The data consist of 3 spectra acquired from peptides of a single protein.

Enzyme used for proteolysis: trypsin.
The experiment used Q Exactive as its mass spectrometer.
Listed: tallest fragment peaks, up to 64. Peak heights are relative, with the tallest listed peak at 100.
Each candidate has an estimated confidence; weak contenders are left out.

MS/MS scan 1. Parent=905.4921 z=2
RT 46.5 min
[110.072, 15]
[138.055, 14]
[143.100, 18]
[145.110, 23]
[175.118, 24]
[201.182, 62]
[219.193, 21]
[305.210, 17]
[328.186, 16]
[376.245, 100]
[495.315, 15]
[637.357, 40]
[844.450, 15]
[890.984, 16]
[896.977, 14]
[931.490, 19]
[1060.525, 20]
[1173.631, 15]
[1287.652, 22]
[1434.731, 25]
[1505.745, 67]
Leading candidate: [iTRAQ8plex]-AFNIESLSNIQNR
How sure: firm
Annotated peaks: {"y1": 175.118, "y7": 844.450, "y8": 931.490, "y9": 1060.525, "y10": 1173.631, "y11": 1287.652, "y12": 1434.731, "b1": 376.245, "b3": 637.357, "a2": 495.315, "p-NH3++": 896.977, "cleaved tag": 305.210}

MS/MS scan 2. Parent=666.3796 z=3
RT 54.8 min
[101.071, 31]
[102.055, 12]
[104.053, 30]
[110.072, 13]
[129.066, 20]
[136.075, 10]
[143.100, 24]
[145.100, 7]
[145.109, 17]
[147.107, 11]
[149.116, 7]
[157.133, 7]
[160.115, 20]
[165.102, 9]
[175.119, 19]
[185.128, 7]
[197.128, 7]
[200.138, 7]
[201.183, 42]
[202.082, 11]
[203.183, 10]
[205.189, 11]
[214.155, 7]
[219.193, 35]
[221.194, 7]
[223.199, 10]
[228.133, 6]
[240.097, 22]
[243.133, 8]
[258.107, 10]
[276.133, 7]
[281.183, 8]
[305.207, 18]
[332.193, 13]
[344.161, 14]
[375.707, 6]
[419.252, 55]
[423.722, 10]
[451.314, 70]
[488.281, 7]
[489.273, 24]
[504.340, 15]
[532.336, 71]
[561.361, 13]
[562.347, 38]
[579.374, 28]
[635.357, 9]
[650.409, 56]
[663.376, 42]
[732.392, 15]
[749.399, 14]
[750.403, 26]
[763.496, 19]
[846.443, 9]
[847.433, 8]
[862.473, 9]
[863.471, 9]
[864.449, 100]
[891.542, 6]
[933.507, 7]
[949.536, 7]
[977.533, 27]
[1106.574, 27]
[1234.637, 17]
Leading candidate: [iTRAQ8plex]-NIMSNIEQLAQK[iTRAQ8plex]
How sure: firm
Annotated peaks: {"y1": 451.314, "y2": 579.374, "y3": 650.409, "y4": 763.496, "y5": 891.542, "b1": 419.252, "b2": 532.336, "b3": 663.376, "b4": 750.403, "b5": 864.449, "b6": 977.533, "b7": 1106.574, "b8": 1234.637, "y2-H2O": 561.361, "y2-NH3": 562.347, "b4-H2O": 732.392, "b5-H2O": 846.443, "a2": 504.340, "a6": 949.536, "internal LA-CO": 157.133, "internal LA": 185.128, "internal NI-CO": 200.138, "internal SN": 202.082, "internal NI": 228.133, "internal EQ-H2O": 240.097, "internal IE": 243.133, "internal EQ": 258.107, "imm. Q": 101.071, "imm. E": 102.055, "imm. M": 104.053}

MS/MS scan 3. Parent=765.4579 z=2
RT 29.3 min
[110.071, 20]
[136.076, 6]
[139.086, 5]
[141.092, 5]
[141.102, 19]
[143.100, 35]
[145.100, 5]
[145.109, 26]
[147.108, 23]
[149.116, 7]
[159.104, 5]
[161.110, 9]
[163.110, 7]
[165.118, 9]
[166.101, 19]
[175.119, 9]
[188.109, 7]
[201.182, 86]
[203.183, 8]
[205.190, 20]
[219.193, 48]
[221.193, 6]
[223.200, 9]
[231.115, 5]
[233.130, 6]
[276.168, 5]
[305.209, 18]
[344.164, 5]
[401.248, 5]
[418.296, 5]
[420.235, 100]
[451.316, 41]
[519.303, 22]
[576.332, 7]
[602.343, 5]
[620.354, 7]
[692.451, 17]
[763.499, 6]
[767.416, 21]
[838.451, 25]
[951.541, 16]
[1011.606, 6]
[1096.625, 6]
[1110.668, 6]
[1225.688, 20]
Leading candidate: [iTRAQ8plex]-DVTFAIQK[iTRAQ8plex]
How sure: firm
Annotated peaks: {"y1": 451.316, "y3": 692.451, "y4": 763.499, "y6": 1011.606, "y7": 1110.668, "b1": 420.235, "b2": 519.303, "b3": 620.354, "b4": 767.416, "b5": 838.451, "b6": 951.541, "b3-H2O": 602.343, "cleaved tag": 305.209}

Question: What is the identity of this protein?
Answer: Activating signal cointegrator 1 complex subunit 3 (RIG-I, F8QPI3).

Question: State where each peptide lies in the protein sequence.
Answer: NIMSNIEQLAQK (489-500), AFNIESLSNIQNR (501-513), DVTFAIQK (925-932).

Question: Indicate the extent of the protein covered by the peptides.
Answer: They cover 33 of 947 residues (3%).